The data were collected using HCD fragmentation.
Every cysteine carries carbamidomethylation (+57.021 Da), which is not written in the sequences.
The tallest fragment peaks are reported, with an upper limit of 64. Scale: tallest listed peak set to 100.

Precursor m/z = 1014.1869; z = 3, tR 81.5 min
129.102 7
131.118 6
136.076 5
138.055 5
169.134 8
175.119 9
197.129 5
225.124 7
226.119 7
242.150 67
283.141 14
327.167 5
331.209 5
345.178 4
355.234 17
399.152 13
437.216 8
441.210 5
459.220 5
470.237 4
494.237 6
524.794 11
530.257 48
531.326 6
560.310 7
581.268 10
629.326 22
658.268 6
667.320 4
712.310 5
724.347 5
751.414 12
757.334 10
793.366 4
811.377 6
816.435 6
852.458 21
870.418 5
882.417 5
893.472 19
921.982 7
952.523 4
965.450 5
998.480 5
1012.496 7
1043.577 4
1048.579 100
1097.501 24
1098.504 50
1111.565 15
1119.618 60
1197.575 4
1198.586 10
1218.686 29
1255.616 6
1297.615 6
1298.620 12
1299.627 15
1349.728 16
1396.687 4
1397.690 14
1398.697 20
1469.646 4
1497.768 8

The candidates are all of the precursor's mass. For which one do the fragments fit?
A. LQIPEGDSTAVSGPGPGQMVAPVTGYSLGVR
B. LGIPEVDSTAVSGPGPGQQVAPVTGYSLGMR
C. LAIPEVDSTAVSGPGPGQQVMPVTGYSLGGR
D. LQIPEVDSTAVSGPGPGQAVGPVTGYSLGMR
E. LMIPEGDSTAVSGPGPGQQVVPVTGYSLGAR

Candidate A, LQIPEGDSTAVSGPGPGQMVAPVTGYSLGVR. The b and y ions that match come to 19 for A, 1 for B, 1 for C, 3 for D and 5 for E.

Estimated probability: 99%
Peaks accounted for: 136.08 immonium Y, 169.13 int(PV-CO), 175.12 y(1), 197.13 int(PV), 225.12 b(2)-NH3, 242.15 b(2), 283.14 int(PGQ), 331.21 y(3), 355.23 b(3), 399.15 int(PEGD), 437.22 int(PGPGQ), 524.79 y(10)++, 531.33 y(5), 560.31 y(11)++, 751.41 y(7), 816.44 y(16)++, 852.46 y(8), 893.47 y(18)++, 921.98 y(19)++, 1012.50 b(10), 1048.58 y(10), 1111.57 b(11), 1119.62 y(11), 1218.69 y(12), 1255.62 b(13), 1349.73 y(13)